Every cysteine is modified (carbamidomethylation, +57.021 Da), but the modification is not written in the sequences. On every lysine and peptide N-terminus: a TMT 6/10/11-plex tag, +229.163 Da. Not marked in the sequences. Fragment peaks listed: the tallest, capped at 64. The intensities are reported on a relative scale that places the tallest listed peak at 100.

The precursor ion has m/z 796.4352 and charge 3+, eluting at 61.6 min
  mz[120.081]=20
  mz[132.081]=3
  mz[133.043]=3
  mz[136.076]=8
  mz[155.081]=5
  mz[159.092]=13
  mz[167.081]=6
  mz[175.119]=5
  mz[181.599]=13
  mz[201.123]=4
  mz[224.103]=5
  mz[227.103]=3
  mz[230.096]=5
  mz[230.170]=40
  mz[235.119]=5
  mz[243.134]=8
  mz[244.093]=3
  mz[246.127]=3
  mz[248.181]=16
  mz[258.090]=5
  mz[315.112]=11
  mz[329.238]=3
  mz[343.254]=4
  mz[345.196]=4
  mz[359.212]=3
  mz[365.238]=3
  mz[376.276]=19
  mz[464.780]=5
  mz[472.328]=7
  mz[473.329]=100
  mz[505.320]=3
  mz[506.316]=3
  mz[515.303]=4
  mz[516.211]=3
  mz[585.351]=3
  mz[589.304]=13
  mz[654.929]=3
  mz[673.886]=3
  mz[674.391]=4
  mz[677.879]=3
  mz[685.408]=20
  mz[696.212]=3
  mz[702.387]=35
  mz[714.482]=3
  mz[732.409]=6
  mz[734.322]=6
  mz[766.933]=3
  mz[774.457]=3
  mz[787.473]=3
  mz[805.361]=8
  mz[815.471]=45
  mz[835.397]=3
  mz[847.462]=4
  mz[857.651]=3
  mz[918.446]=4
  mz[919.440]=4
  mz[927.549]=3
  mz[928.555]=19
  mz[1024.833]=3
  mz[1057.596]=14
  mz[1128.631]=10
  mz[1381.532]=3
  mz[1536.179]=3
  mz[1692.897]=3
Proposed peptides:
  EETLLLEAFGPCLPDPK, secure
Modifications: only the fixed ones; Formula: C103[13C]8H177N21[15N]2O32S; Error: -0.9 ppm; Residues the ladder does not order: E2-T3, F9-L13, P14-D15
Peaks accounted for:
ion	m/z
Imm-F	120.081
Imm-C(cam)	133.043
GP internal	155.081
PC-28 internal	230.096
whole tag	230.170
LE internal	243.134
PC internal	258.090
GPC internal	315.112
b1	359.212
y1	376.276
y2	473.329
b3	589.304
a4	674.391
y4	685.408
b4	702.387
a5	787.473
b5	815.471
b6	928.555
b7	1057.596
b8	1128.631

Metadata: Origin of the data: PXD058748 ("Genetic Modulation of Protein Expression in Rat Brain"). The sample comes from Rattus norvegicus. Conditions of this sample: material: whole brain. The proteins were cleaved with trypsin. Instrument and fragmentation method: Orbitrap Fusion, HCD.